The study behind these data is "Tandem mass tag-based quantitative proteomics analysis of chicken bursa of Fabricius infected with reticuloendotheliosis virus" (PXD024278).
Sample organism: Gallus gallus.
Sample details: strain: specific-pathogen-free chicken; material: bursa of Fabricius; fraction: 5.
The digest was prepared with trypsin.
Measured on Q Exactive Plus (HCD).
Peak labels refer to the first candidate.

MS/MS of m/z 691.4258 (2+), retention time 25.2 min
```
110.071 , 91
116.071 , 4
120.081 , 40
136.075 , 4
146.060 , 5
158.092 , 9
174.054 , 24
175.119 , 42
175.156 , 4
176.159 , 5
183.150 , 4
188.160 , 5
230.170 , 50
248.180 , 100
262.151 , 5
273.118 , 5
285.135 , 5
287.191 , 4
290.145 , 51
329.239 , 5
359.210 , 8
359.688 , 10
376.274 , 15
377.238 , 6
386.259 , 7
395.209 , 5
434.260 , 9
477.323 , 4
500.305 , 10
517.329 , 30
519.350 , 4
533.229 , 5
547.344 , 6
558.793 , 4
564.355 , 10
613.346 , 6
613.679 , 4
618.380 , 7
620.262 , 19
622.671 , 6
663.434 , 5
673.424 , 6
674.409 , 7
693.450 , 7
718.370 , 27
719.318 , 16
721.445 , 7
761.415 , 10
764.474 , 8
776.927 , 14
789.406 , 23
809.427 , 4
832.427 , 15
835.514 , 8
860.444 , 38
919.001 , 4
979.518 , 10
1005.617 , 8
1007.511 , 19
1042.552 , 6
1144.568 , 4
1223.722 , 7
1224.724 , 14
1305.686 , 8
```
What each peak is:
- 120.081: imm(F)
- 230.170: tag ion
- 376.274: y1
- 377.238: b1
- 434.260: b2
- 477.323: y2
- 519.350: a3
- 547.344: b3
- 564.355: y3
- 618.380: b4
- 764.474: y5
- 835.514: y6
- 1005.617: y8
Best match: (+229.16)-FGLATVSTK(+229.16)
How sure: 90%
Mods: a TMT 6/10/11-plex tag on the N-terminus and a TMT 6/10/11-plex tag on K9; Elemental formula: C58[13C]8H110N12[15N]2O17; Theoretical neutral mass: 1380.8382 Da; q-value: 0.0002; From protein: SAP domain-containing ribonucleoprotein (SARNP, A0A8V1A3K2); Protein positions: 127-135; Residues the ladder does not order: T5-V6